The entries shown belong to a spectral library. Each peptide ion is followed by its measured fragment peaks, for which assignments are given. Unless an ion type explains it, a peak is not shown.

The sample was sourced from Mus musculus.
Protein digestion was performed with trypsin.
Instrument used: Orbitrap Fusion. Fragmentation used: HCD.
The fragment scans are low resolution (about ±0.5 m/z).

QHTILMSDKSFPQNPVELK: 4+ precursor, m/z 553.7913
m/z:120.24; I:27; ion:imm(F)
m/z:129.13; I:76; ion:y1-H2O
m/z:147.09; I:30; ion:y1
m/z:249.18; I:26; ion:b2-NH3
m/z:260.19; I:28; ion:y2
m/z:293.41; I:55; ion:y5 2+
m/z:350.21; I:20; ion:b3-NH3 or y6 2+
m/z:371.25; I:28; ion:y3-H2O
m/z:389.26; I:19; ion:y3
m/z:480.32; I:22; ion:b4
m/z:488.29; I:23; ion:y4
m/z:585.41; I:100; ion:y5
m/z:586.42; I:46; ion:y5 iso1
m/z:593.42; I:36; ion:b5
m/z:693.47; I:39; ion:b12 2+
m/z:699.50; I:34; ion:y6
m/z:706.47; I:20; ion:b6-H2O
m/z:724.55; I:18; ion:b6
m/z:810.44; I:18; ion:y14 2+ or y7-NH3
Chance of being right: 99%

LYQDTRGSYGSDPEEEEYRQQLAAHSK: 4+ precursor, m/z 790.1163
m/z:136.16; I:20; ion:imm(Y)
m/z:234.19; I:3; ion:y2
m/z:249.19; I:29; ion:a2
m/z:277.13; I:7; ion:b2
m/z:371.25; I:3; ion:y3
m/z:601.56; I:3; ion:y10 2+
m/z:605.80; I:21; ion:y15 3+ or b11-H2O 2+
m/z:644.20; I:3; ion:y16 3+
m/z:666.11; I:3; ion:y11 2+
m/z:672.51; I:2; ion:b12 2+
m/z:730.60; I:5; ion:y12 2+
m/z:785.50; I:12; ion:b14 2+
m/z:795.12; I:8; ion:y13 2+
m/z:859.49; I:3; ion:y14 2+
m/z:880.29; I:13; ion:y23 3+
m/z:908.21; I:47; ion:y15 2+
m/z:918.91; I:31; ion:y24 3+
m/z:955.51; I:23; ion:y25-H2O 3+ or y25-NH3 3+
m/z:961.47; I:100; ion:y25 3+
m/z:1015.74; I:26; ion:y26 3+
m/z:1037.77; I:7; ion:y18 2+
m/z:1067.48; I:7; ion:b9-NH3
m/z:1343.66; I:5; ion:b12
m/z:1344.62; I:3; ion:b12 iso1
Chance of being right: 99%